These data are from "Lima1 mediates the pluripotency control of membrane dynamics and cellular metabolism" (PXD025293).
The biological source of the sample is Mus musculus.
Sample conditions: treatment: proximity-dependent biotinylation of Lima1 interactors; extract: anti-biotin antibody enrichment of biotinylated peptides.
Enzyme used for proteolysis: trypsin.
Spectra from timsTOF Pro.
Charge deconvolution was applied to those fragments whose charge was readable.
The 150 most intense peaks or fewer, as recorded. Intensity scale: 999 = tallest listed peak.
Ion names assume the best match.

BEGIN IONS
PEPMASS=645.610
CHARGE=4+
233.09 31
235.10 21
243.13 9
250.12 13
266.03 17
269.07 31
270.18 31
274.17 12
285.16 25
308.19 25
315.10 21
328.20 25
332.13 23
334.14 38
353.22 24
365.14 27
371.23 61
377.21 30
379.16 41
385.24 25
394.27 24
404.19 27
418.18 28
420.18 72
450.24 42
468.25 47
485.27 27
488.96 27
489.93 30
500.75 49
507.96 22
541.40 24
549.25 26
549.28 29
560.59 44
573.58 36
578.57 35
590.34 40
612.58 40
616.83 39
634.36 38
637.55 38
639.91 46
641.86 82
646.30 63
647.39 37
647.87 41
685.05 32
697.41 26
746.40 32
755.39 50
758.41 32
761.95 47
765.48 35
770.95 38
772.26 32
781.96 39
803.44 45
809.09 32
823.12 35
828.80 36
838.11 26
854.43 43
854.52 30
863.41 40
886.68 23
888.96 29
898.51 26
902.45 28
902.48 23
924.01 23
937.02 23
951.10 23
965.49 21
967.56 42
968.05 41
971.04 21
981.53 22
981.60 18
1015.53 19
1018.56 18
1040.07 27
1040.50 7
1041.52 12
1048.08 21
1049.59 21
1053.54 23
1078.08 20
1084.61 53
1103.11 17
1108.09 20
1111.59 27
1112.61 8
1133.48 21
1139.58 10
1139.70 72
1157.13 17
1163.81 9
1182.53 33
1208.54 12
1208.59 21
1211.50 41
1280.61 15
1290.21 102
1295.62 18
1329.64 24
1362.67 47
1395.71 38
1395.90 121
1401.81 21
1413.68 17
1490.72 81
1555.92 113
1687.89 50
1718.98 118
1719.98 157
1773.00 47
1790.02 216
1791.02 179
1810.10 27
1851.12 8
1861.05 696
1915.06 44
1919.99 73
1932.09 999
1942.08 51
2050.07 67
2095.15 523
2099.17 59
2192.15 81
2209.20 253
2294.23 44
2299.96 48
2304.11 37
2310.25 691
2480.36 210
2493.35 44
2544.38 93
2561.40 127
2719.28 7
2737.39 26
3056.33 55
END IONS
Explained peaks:
1395.90 → y(12)
1555.92 → y(13) +C[+57.0215]
1718.98 → y(14) +Y
1790.02 → y(15) +A
1861.05 → y(16) +A
1932.09 → y(17) +A
2095.15 → y(18) +Y
1048.08 → y(18)(2+)
2209.20 → y(19) +N
2310.25 → y(20) +T
2480.36 → y(22) +GL
270.18 → b(3) +VGL
371.23 → b(4) +T
485.27 → b(5) +N
1773.00 → y(15)-NH3
1915.06 → y(17)-NH3
2192.15 → y(19)-NH3
353.22 → b(4)-H2O
468.25 → b(5)-NH3
1290.21 → precursor(2+)
379.16 → int. TNY
385.24 → int. TGLL
1719.98 → y(14) isotope
1791.02 → y(15) isotope
Leading candidate: VGLTNYAAAYC[+57.0215]TGLLLARRLLNR
Estimated probability: 90%
Lower-ranked matches: none
Modified residues: carbamidomethylation on C11; Chemical formula: C114H191N35O31S; Monoisotopic mass: 2578.4166 Da; Explained intensity: 55%; Bond coverage: 10 of 22; Protein match: Large ribosomal subunit protein uL18 (Rpl5, P47962); Protein positions: 90-112; Neutral mass: 2578.411 Da; Order not fixed by the main ion series: G2-L3, T12-R23